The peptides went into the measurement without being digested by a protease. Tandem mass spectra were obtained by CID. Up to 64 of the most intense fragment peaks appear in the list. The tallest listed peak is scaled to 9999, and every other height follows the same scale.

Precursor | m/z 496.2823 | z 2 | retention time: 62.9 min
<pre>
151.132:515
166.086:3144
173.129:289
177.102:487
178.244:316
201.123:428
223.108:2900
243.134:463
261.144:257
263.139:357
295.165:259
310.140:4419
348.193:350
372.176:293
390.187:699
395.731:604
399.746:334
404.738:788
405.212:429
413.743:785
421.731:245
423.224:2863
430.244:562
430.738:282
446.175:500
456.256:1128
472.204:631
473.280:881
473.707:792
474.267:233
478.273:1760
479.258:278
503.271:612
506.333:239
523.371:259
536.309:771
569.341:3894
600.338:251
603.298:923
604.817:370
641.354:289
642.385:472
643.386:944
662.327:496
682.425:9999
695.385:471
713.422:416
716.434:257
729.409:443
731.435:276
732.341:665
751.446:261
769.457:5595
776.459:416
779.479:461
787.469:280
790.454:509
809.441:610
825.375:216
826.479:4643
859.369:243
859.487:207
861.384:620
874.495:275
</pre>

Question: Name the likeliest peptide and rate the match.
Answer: GRIEILSGF [99%]

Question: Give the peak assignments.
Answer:
mz,ion
682.425,b_6
769.457,b_7
826.479,b_8
310.140,y_3
569.341,b_5
166.086,y_1
223.108,y_2
423.224,y_4
456.256,b_4
404.738,b_8-18^2
413.743,b_8^2
536.309,y_5
243.134,int(IE)
405.212,y_4-18
201.123,int(LS)
173.129,int(LS-28)
751.446,b_7-18

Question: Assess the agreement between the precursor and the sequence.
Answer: The calculated m/z comes out at 496.2822, for an error of +0.2 ppm.

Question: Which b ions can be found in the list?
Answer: b4, b5, b6, b7 and b8.

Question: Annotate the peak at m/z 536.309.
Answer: m/z 536.309 represents y_5, namely the last 5 residues (ILSGF), charge 1+.

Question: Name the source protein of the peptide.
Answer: Proton-coupled zinc antiporter SLC30A5 (SLC30A5, Q8TAD4), residues 482 to 490.